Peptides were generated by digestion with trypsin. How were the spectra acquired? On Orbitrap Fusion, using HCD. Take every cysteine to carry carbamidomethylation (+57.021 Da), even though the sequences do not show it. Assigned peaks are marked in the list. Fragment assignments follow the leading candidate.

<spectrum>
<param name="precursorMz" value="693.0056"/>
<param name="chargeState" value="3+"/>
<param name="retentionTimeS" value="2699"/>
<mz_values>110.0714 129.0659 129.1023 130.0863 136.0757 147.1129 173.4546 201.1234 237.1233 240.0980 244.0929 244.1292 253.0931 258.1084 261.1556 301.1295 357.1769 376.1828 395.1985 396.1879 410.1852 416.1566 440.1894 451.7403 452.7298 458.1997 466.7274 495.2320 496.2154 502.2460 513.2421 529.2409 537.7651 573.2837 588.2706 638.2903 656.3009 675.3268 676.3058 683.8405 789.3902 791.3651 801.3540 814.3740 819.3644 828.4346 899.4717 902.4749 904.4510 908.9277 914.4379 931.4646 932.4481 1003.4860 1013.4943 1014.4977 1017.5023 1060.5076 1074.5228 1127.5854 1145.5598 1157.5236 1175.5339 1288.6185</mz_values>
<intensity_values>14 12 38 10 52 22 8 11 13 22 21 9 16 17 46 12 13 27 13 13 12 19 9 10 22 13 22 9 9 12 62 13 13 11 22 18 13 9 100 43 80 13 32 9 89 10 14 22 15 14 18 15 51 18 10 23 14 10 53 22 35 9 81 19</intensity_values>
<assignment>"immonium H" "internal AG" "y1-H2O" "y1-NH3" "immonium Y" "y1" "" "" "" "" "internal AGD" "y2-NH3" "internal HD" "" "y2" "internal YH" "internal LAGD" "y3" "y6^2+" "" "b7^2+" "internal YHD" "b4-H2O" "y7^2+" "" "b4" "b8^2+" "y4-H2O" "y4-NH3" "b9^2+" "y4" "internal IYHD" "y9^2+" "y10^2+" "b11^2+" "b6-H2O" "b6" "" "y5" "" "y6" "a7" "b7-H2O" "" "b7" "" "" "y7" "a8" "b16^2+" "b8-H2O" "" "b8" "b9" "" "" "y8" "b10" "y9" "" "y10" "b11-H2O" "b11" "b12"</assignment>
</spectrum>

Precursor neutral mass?
2075.995 Da, obtained as 3 × (m/z − 1.00728).

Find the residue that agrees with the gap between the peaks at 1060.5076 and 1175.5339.
Delta = 115.0263; match: aspartate (D) (residue mass 115.0269).

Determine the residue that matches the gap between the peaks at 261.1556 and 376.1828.
Peak-to-peak difference 115.0272; matches aspartate (D), residue mass 115.0269.

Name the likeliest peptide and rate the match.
{"EDGRPTYLAGDIIYHDNK": "99%"}